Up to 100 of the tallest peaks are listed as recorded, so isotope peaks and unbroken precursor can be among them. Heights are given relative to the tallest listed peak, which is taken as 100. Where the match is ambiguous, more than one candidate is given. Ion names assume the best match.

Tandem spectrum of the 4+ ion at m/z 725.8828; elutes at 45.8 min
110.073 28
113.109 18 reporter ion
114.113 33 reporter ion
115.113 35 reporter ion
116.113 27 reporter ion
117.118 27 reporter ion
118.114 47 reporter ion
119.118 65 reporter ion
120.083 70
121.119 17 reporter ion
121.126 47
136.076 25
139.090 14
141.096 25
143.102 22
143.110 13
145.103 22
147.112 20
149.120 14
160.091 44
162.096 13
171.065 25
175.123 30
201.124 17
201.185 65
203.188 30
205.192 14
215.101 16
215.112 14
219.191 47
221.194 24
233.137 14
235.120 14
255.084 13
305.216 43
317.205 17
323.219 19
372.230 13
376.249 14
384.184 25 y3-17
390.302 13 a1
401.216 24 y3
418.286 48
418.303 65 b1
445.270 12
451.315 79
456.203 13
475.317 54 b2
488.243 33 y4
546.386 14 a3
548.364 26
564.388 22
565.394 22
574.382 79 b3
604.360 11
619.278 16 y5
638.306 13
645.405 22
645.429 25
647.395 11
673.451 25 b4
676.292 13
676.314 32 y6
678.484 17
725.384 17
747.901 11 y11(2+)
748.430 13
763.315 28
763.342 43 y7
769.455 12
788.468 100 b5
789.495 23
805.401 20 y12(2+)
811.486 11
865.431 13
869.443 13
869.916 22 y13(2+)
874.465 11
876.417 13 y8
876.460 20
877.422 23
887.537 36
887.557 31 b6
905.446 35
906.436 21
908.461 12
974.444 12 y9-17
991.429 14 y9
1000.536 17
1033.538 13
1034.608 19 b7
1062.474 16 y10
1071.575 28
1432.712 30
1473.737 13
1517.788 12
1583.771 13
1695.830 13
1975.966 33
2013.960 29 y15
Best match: (itraq8)-LGVVDVFQEDK(itraq8)ADLSGMSPER
Confidence in the match: high, 99%
Competing matches: none close
Precursor error: -6.5 ppm | Share of listed intensity explained: 38% | Bond coverage: 18 of 20 | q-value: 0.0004 | Organism: Mus musculus

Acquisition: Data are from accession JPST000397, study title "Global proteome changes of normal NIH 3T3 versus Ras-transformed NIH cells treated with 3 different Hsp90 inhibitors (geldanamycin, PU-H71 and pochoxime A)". This sample is of Mus musculus origin. Recorded for this sample: material: cultured fibroblast cells; time: 24 h treatment; medium: DMEM with 10% fetal bovine serum; mixed in run: normal NIH-3T3 and Ras-transformed NIH-3T3 cells treated with vehicle (DMSO), geldanamycin, PU-H71 or pochoxime A. The digest was prepared with trypsin. Spectra were acquired on TripleTOF 5600.